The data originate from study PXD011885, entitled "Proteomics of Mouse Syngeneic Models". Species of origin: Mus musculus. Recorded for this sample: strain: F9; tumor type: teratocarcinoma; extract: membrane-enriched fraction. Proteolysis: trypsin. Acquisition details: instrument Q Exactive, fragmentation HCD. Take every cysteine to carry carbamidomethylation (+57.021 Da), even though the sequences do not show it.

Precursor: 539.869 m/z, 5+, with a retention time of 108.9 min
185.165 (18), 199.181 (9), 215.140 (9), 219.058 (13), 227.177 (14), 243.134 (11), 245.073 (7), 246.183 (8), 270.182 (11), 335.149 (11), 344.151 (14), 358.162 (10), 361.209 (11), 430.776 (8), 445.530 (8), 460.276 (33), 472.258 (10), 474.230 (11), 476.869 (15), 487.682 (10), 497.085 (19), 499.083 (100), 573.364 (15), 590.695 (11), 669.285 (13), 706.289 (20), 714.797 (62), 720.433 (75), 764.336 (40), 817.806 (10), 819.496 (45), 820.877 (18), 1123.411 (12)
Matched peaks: 472.258 -> y4; 714.797 -> y11 2+; 476.869 -> y11 3+; 764.336 -> y12 2+ +V; 820.877 -> y13 2+ +L; 227.177 -> b2 +IL; 706.289 -> y11-NH3 2+; 199.181 -> a2; 270.182 -> int(LGV); 358.162 -> int(LED)
Top candidate: ILEDLDSLGVLVCYMHNHNHSTK (60%)
Measured neutral mass: 2694.309 Da